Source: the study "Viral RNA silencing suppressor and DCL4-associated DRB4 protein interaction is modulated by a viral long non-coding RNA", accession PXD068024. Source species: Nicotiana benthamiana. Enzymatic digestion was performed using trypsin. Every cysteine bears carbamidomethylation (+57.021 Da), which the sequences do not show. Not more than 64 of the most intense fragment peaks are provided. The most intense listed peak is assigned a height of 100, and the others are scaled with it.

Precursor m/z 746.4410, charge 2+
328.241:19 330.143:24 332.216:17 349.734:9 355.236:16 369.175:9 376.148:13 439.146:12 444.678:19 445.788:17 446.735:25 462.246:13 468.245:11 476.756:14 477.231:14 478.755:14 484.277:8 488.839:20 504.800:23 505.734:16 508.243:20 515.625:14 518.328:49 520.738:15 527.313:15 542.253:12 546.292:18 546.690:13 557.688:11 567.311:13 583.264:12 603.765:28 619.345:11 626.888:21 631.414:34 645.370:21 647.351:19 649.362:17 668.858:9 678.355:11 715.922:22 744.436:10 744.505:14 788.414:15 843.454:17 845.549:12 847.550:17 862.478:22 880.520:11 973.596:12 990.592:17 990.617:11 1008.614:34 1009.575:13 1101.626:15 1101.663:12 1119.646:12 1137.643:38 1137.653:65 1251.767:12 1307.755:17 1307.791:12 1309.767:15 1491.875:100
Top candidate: ALGIEYTIISVGKK
Confidence: 99%
PTMs: none; Molecular formula: C69H118N16O20; Theoretical neutral mass: 1490.8708 Da; Explained intensity: 39%; Cleavages seen: 7 of 13; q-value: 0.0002; Source protein: F-ATPase gamma subunit (LOC104212794, A0A1U7VDR1); Order taken from the database: A1-L2, G3-I4, S10-K14
Peak annotations: precursor 1491.875 | y10 1137.653 | y5 518.328 | y9 1008.614 | y6 631.414 | y9 2+ 504.800 | y12-H2O 2+ 645.370 | b6 647.351 | y12 1307.755 | b8-H2O 843.454 | y9-H2O 990.592 | b4 355.236 | y7 744.505 | y10-H2O 1119.646 | y8 845.549 | a6 619.345 | b5 484.277